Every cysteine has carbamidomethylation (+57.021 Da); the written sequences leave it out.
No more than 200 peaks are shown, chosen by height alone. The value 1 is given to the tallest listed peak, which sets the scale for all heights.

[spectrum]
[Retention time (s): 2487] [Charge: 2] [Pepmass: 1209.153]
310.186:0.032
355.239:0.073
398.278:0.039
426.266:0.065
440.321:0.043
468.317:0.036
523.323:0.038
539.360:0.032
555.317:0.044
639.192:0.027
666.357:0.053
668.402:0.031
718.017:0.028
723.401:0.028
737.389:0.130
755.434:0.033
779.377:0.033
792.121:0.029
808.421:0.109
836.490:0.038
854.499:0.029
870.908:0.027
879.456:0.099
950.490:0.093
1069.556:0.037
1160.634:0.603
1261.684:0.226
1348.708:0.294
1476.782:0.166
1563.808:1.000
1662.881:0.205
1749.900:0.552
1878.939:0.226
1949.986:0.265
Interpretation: LALGLAESVSQSTPIAAAANELYK, 0.99
Calculated monoisotopic mass: 2416.2850 Da
Bond coverage: 15 of 23
Observed mass: 2416.291 Da
Order taken from the database: L1-G4, P14-I15, N20-K24
Fragment matches:
355.239  b4
468.317  b5
539.360  b6
666.357  y5
668.402  b7
737.389  y6
755.434  b8
808.421  y7
836.490  b9-H2O
854.499  b9
879.456  y8
950.490  y9
1160.634  y11
1261.684  y12
1348.708  y13
1476.782  y14
1563.808  y15
1662.881  y16
1749.900  y17
1878.939  y18
1949.986  y19

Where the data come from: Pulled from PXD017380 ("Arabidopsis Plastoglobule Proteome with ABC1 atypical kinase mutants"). Organism: Arabidopsis thaliana. Sample details: strain: Col-0; time: 2.5 weeks growth; medium: soil, 16 hour photoperiod. Digestion of the proteins employed trypsin. The measurements were made on Q Exactive.